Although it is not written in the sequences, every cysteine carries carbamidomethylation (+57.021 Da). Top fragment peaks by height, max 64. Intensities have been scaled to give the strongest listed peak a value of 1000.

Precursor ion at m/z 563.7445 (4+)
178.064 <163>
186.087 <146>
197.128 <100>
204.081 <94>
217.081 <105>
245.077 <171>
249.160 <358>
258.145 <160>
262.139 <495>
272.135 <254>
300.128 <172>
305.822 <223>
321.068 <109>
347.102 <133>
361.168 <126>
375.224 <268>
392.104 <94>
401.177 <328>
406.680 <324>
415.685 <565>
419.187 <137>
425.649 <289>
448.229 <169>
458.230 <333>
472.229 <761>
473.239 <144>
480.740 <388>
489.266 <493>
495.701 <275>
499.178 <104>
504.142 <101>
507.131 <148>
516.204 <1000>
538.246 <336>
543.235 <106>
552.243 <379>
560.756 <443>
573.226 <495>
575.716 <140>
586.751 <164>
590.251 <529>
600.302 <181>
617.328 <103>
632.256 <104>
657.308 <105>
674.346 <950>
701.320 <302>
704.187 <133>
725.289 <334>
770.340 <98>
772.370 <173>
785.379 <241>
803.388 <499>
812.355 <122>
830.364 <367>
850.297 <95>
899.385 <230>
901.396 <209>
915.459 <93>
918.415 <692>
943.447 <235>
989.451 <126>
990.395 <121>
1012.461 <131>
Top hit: RDEN[Deamidated]GKEICCADEGQNLDK, high
Elemental formula: C87H142N28O38S2
Mass error: +0.3 ppm
Intensity explained: 66%
Bond coverage: 16 of 18
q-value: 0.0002
Protein's organism: Mytilus edulis
Neutral mass: 2250.949 Da
Stretches of unproven order: R1-D2, D18-K19
Ions assigned: 186.087 is int(GQ); 217.081 is int(DE-28); 245.077 is int(DE); 258.145 is int(KE); 262.139 is y2; 272.135 is b2; 300.128 is int(GQN); 321.068 is int(CC); 347.102 is int(CAD); 375.224 is y3; 392.104 is int(CCA); 401.177 is b3; 406.680 is b7-18(2+); 415.685 is b7(2+); 472.229 is b8(2+); 489.266 is y4; 499.178 is b4-17; 507.131 is int(CCAD); 516.204 is b4; 543.235 is b9-18(2+); 552.243 is b9(2+); 573.226 is b5; 600.302 is y5-17; 617.328 is y5; 632.256 is b10(2+); 674.346 is y6; 701.320 is b6; 725.289 is b12(2+); 785.379 is y7-18; 803.388 is y7; 812.355 is b7-18; 830.364 is b7; 901.396 is y8-17; 918.415 is y8; 943.447 is b8; 989.451 is y9

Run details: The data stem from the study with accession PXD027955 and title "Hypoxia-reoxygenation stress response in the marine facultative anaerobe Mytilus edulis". The sample was taken from Mytilus edulis. Recorded for this sample: material: digestive gland mitochondria; extract: phosphoprotein enrichment; treatment: hypoxia-reoxygenation (10 min anoxia, 15 min reoxygenation). Enzymatic digestion was performed using trypsin. The instrument in this experiment was Q Exactive.